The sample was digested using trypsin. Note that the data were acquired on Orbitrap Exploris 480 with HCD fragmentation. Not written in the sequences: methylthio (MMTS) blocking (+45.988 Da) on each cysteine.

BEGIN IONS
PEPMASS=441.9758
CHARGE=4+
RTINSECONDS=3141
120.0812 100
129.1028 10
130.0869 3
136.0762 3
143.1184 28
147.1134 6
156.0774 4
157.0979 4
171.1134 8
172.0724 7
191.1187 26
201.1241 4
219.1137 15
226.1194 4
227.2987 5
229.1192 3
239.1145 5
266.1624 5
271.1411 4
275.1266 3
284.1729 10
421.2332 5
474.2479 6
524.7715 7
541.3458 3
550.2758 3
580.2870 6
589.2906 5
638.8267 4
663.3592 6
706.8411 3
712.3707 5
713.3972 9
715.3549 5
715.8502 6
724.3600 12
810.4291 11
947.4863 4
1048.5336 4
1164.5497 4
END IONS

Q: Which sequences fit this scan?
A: FAVGNVETHFIEHHK (99%)

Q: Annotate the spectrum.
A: 120.0812 imm(F), 129.1028 y1-H2O+, 130.0869 y1-NH3+, 143.1184 internal-AV-CO, 147.1134 y1+, 157.0979 internal-VG, 171.1134 internal-AV, 172.0724 internal-GN, 191.1187 a2+, 201.1241 internal-VE-CO, 219.1137 b2+, 229.1192 internal-VE, 239.1145 internal-TH, 266.1624 y2-H2O+, 271.1411 internal-VGN, 275.1266 internal-HH, 284.1729 y2+, 421.2332 y3+, 474.2479 y7++, 524.7715 y8++, 550.2758 y4+, 580.2870 y9-H2O++, 589.2906 y9++, 638.8267 y10++, 663.3592 y5+, 715.3549 y12-H2O++, 715.8502 y12-NH3++, 724.3600 y12++, 810.4291 y6+, 947.4863 y7+, 1048.5336 y8+

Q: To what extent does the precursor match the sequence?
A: Computed m/z 441.9759, giving -0.1 ppm error.

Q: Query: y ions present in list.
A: y1, y2, y3, y4, y5, y6, y7, y8, y9, y10 and y12.

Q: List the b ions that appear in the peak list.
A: b2.

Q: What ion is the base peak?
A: The identity of the m/z 120.0812 peak is imm(F): the immonium ion of phenylalanine.